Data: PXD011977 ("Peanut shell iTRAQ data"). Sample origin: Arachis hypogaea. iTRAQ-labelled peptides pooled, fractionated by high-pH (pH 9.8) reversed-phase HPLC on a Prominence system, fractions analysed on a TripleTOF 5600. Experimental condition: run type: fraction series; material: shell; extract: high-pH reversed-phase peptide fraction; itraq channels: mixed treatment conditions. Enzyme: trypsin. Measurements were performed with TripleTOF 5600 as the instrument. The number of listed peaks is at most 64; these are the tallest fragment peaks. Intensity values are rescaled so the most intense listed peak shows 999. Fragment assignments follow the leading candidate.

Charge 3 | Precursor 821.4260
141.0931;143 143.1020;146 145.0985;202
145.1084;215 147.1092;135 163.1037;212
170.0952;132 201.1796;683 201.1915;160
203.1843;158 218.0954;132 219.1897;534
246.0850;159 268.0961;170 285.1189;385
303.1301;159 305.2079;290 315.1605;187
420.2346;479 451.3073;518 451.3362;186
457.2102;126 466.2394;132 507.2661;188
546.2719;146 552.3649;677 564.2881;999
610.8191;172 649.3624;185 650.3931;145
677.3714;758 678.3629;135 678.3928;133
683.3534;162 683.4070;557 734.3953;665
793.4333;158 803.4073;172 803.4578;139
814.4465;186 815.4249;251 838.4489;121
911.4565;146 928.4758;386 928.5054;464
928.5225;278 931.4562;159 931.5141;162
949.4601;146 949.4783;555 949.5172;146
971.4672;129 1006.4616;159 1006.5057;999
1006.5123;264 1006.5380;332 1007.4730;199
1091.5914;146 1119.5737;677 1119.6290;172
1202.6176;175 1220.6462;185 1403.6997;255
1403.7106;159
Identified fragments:
m/z 451.3073: y1 +K[+304.2054]
m/z 552.3649: y2 +T
m/z 683.4070: y3 +M
m/z 814.4465: y4 +M
m/z 928.4758: y5 +N
m/z 420.2346: b1 +[+304.2054]-D
m/z 507.2661: b2 +S
m/z 564.2881: b3 +G
m/z 677.3714: b4 +I
m/z 734.3953: b5 +G
m/z 949.4783: b7 +SQ
m/z 1006.5123: b8 +G
m/z 1119.5737: b9 +I
m/z 1220.6462: b10 +T
m/z 911.4565: y5-17
m/z 546.2719: b3-18
m/z 803.4073: b6-18
m/z 931.4562: b7-18
m/z 1202.6176: b10-18
m/z 1403.7106: b12-18
m/z 1091.5914: a9
m/z 815.4249: p-18^3
m/z 285.1189: int TNS-18
m/z 303.1301: int TNS
m/z 305.2079: tag ion
Match: [+304.2054]-DSGIGSQGITNSINMMTK[+304.2054] (high, 99%)
Elemental formula: C88[13C]14H176N28[15N]2O35S2 | Error: -8.3 ppm | Share of listed intensity explained: 52% | Neutral mass: 2461.256 Da | Residues whose order the peaks leave open: S6-Q7, N11-I13